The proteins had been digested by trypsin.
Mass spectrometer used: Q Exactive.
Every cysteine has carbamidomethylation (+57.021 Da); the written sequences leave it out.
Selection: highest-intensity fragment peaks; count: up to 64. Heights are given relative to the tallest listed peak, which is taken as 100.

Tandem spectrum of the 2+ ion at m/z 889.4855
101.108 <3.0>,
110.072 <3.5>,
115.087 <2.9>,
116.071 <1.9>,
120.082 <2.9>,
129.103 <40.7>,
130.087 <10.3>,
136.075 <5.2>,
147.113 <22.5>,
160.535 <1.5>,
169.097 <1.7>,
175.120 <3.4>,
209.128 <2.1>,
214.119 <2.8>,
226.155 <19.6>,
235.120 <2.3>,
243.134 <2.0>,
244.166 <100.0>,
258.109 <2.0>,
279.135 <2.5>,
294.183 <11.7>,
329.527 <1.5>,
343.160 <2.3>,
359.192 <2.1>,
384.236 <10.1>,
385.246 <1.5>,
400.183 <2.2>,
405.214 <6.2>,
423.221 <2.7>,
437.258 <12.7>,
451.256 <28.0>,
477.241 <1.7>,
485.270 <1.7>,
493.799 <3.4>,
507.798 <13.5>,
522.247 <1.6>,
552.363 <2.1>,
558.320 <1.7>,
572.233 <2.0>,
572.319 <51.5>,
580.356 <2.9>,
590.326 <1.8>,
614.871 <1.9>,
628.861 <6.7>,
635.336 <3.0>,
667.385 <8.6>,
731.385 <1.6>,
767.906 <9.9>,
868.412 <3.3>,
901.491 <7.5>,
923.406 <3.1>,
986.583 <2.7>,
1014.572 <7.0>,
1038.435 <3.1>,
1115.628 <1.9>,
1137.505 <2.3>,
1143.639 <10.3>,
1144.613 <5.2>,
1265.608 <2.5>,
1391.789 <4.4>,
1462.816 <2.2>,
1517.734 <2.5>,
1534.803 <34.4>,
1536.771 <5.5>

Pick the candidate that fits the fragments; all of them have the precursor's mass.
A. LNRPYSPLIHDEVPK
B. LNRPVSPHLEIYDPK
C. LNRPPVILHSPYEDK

LNRPVSPHLEIYDPK, candidate B. How many b and y ions match? 6 for A, 17 for B and 2 for C.

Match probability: 99%
Assignments: 101.108 (imm(K)) | 110.072 (imm(H)) | 129.103 (y1-H2O) | 130.087 (y1-NH3) | 136.075 (imm(Y)) | 147.113 (y1) | 226.155 (y2-H2O) | 235.120 (internal PH) | 243.134 (internal LE) | 244.166 (y2) | 359.192 (y3) | 384.236 (b3) | 451.256 (b8 2+) | 507.798 (b9 2+) | 522.247 (y4) | 552.363 (a5) | 572.319 (b10 2+) | 580.356 (b5) | 590.326 (internal PHLEI) | 628.861 (b11 2+) | 635.336 (y5) | 667.385 (b6) | 767.906 (b13 2+) | 901.491 (b8) | 1014.572 (b9) | 1115.628 (a10) | 1143.639 (b10) | 1534.803 (b13)